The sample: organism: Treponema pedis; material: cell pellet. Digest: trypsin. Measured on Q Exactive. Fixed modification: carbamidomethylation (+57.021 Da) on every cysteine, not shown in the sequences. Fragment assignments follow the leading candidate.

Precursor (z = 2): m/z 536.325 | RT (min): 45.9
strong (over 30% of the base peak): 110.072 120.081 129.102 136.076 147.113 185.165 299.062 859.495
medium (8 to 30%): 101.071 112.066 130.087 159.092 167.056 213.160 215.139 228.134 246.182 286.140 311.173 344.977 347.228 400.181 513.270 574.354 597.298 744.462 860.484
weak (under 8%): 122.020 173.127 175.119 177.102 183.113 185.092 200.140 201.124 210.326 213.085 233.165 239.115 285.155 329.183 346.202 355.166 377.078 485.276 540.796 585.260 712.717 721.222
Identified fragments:
mz,ion
129.102,y1-18
130.087,y1-17
147.113,y1
185.165,a2
213.160,b2
246.182,y2
285.155,int. GIN
286.140,int. LDG
311.173,int. NLT-18
329.183,int. NLT
347.228,y3
400.181,int. DGIN
574.354,y5
744.462,y7
859.495,y8
Candidate: VLDGINLTVK, confident, 99%
Formula: C48H86N12O15
Bond coverage: 6 of 9